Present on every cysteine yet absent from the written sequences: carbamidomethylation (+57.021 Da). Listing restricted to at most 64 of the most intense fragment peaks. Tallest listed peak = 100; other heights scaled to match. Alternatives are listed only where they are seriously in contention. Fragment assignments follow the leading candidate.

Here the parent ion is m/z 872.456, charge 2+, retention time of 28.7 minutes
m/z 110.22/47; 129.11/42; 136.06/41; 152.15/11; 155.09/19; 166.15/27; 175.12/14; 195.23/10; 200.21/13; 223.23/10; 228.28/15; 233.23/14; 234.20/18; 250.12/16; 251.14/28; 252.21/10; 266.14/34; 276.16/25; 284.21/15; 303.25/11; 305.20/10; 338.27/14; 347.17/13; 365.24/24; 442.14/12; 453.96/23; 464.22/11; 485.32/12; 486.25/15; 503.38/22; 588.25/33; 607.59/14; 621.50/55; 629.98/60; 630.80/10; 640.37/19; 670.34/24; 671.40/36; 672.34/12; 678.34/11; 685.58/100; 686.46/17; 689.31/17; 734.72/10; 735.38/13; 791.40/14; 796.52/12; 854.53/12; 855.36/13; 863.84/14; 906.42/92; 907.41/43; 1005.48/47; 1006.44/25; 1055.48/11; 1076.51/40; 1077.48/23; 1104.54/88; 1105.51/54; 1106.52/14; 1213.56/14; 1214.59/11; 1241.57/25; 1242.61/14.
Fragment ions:
276.16 y(2)
640.37 y(5)
678.34 b(6)
791.40 b(7)
906.42 b(8)
1005.48 b(9)
1104.54 b(10)
1241.57 b(11)
621.50 b(11)++
685.58 b(12)++
486.25 y(4)-NH3
464.22 a(4)
503.38 y(4) or b(9)++
110.22 immonium H
907.41 b(8) isotope
1006.44 b(9) isotope
1105.51 b(10) isotope
1242.61 b(11) isotope
Peptide candidates:
#1 YRDGSVIDVVHQVKE (0.99)
Elemental formula: C76H122N22O25 | Calculated mass: 1742.8951 Da | Bonds covered: 8 of 14 | Protein match: Citrate lyase alpha chain (citF, P75726) | Location: 496-510 | Protein's organism: Escherichia coli | Precursor neutral mass: 1742.897 Da | Order taken from the database: Y1-V6, K14-E15

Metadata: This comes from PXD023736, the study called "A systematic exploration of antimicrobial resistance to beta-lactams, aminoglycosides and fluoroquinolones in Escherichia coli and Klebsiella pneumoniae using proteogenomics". Sample: Escherichia coli. Conditions of this sample: material: cell pellet; medium: Mueller-Hinton II broth; time: overnight culture. The protein sample was treated with trypsin for digestion. The instrument in this experiment was Orbitrap Fusion Lumos; ions were fragmented by HCD. Fragment m/z values are accurate only to about 0.5.